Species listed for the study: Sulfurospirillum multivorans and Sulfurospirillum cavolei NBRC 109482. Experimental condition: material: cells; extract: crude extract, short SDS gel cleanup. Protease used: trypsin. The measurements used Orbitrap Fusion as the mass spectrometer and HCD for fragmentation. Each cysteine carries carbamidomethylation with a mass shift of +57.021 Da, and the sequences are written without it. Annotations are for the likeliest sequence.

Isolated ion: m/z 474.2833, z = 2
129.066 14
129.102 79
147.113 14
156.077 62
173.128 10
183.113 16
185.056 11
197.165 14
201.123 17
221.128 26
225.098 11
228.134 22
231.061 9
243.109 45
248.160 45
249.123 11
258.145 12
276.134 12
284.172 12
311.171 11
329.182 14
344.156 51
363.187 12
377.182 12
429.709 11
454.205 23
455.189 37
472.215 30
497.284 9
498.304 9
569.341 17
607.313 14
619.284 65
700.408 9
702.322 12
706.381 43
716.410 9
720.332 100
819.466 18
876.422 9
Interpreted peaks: 147.11 y1 +K, 248.16 y2 +T, 363.19 y3 +D, 607.31 y5 +MI, 706.38 y6 +V, 819.47 y7 +I, 700.41 b6, 129.10 y1-H2O
Possible sequences:
1. KIVMIDTK (99%)
Mods: none | Chemical formula: C42H78N10O12S | Precursor error: -0.1 ppm | Matched intensity: 24% | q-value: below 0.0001 | Protein match: NADP-dependent malic enzyme (maeB, A0AA86AQ67) | Protein positions: 213-220 | Organism: Sulfurospirillum multivorans | Precursor neutral mass: 946.552 Da | Residues whose order the peaks leave open: M4-I5